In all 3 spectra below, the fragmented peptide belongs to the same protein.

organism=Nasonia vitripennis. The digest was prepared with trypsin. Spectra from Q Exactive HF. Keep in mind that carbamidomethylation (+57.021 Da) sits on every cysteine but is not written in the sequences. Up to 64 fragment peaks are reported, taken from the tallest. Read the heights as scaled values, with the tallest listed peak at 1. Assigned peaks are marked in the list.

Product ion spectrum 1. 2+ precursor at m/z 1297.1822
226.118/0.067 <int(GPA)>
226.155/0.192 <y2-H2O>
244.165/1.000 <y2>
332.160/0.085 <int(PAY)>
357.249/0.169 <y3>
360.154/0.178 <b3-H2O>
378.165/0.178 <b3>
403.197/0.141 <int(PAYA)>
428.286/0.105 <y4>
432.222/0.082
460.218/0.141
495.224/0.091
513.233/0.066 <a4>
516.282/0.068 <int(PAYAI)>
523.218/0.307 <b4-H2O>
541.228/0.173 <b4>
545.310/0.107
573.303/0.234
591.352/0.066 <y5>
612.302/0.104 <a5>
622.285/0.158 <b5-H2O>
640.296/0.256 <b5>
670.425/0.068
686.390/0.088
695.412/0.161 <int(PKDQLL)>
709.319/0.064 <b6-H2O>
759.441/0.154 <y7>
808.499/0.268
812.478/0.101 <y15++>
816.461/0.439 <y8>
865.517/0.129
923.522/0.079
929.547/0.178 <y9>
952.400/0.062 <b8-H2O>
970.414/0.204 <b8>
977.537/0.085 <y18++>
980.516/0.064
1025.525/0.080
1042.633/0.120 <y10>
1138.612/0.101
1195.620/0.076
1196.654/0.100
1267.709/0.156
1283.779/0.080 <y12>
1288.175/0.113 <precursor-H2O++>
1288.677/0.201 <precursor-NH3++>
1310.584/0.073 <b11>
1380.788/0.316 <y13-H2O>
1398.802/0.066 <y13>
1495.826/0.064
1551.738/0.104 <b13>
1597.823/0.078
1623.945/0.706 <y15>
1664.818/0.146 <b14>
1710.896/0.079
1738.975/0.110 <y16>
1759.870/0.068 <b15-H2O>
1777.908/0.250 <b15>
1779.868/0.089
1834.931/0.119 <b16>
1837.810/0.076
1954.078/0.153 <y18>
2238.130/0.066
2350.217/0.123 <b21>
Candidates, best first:
1) EFTYVSQDPKDQLLLGPAYAIPK (99%)

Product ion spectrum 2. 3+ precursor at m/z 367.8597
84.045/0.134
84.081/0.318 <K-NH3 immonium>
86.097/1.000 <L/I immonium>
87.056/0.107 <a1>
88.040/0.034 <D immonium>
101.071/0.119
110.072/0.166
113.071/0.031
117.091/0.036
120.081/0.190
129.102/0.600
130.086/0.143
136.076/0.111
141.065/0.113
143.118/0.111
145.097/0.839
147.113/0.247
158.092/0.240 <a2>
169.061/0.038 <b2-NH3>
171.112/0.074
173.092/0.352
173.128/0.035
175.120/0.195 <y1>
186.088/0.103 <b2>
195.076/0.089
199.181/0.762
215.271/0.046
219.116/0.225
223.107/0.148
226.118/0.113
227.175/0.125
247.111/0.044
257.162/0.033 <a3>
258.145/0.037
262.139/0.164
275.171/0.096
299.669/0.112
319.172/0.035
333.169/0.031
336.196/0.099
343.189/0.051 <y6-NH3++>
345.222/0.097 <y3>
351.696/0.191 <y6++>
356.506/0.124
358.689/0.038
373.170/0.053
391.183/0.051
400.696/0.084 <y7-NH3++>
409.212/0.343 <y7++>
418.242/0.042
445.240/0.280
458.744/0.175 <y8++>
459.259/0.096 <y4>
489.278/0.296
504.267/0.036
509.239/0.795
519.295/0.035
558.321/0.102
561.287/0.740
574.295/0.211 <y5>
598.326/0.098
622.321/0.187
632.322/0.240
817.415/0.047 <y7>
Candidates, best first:
1) NAVDKDNGIR (99%)
Probably co-isolated: TAGLEDK, 2+, precursor 367.19. Ions: y1 147.113, b2 173.092, y2 262.139, y3 391.183, y4 504.267, y5 561.287, y6 632.322

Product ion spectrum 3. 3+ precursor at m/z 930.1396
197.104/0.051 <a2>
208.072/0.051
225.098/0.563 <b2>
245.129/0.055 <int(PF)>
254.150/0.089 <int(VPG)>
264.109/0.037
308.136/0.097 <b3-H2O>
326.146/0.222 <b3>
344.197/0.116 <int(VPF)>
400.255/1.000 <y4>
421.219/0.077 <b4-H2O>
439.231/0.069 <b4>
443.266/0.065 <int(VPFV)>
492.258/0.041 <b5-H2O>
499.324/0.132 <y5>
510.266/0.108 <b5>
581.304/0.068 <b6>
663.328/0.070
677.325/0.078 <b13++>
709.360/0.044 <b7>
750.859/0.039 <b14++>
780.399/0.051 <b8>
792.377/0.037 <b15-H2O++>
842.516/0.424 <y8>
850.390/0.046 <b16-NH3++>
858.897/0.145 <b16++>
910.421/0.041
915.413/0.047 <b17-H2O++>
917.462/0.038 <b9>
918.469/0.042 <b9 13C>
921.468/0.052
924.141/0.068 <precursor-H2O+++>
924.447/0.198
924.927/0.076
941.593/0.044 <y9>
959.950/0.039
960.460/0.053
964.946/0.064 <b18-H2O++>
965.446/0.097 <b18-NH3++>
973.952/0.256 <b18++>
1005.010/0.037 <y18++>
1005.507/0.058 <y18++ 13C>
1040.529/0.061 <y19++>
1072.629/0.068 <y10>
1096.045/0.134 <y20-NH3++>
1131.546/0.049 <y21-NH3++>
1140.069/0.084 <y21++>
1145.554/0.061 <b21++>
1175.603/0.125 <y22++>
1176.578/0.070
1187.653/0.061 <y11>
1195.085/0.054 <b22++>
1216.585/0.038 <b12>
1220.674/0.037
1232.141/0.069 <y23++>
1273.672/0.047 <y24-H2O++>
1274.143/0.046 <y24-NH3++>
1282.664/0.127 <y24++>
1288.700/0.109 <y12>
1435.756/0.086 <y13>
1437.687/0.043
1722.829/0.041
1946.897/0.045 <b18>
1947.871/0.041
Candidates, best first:
1) SHTLAAQAHQNGHFTDMVPFVVPGVK (99%)

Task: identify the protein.
acetyl-CoA C-acyltransferase (100115579, A0A7M7GBC1).

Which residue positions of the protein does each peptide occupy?
SHTLAAQAHQNGHFTDMVPFVVPGVK (241-266), NAVDKDNGIR (267-276), EFTYVSQDPKDQLLLGPAYAIPK (333-355).

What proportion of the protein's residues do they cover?
They account for 59 of the protein's 471 residues (13%).